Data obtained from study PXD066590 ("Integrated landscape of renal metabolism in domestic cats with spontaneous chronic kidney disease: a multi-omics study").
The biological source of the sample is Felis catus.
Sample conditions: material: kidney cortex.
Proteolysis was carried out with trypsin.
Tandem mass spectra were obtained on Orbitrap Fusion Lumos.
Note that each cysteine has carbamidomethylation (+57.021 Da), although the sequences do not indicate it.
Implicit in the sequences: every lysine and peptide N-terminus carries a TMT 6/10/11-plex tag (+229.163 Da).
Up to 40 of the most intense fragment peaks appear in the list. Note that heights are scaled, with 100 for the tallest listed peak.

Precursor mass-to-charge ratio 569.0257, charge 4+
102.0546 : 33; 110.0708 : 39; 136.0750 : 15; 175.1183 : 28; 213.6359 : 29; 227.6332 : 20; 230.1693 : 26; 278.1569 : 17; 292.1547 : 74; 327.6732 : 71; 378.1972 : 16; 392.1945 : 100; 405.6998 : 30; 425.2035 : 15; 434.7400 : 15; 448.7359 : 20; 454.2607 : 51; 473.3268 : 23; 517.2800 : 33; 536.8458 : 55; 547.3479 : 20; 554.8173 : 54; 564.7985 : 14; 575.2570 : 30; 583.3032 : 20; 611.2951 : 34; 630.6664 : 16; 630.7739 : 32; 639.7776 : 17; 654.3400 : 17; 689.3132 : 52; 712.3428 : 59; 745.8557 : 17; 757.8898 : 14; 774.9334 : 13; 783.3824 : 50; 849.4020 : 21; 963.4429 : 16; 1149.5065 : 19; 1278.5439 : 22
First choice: SHEAEIVEGENHTYCIR
Posterior probability: 99%
Lower-ranked matches: nothing close
Modified residues: only the fixed ones
Mass error: -0.4 ppm
Matched intensity: 72%
Bonds covered: 12 of 16
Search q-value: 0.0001
Organism: Felis catus
Observed mass: 2272.074 Da
Assigned peaks:
102.0546 : 33 = immonium E; 110.0708 : 39 = immonium H; 136.0750 : 15 = immonium Y; 175.1183 : 28 = y1; 213.6359 : 29 = none; 227.6332 : 20 = b2 2+; 230.1693 : 26 = whole tag; 278.1569 : 17 = none; 292.1547 : 74 = b3 2+; 327.6732 : 71 = b4 2+; 378.1972 : 16 = none; 392.1945 : 100 = b5 2+; 405.6998 : 30 = none; 425.2035 : 15 = y6 2+; 434.7400 : 15 = none; 448.7359 : 20 = b6 2+; 454.2607 : 51 = b2; 473.3268 : 23 = none; 517.2800 : 33 = none; 536.8458 : 55 = none; 547.3479 : 20 = none; 554.8173 : 54 = none; 564.7985 : 14 = none; 575.2570 : 30 = y9 2+; 583.3032 : 20 = b3; 611.2951 : 34 = y4; 630.6664 : 16 = none; 630.7739 : 32 = y10-H2O 2+; 639.7776 : 17 = y10 2+; 654.3400 : 17 = b4; 689.3132 : 52 = y11 2+; 712.3428 : 59 = y5; 745.8557 : 17 = y12 2+; 757.8898 : 14 = none; 774.9334 : 13 = none; 783.3824 : 50 = b5; 849.4020 : 21 = y6; 963.4429 : 16 = y7; 1149.5065 : 19 = y9; 1278.5439 : 22 = y10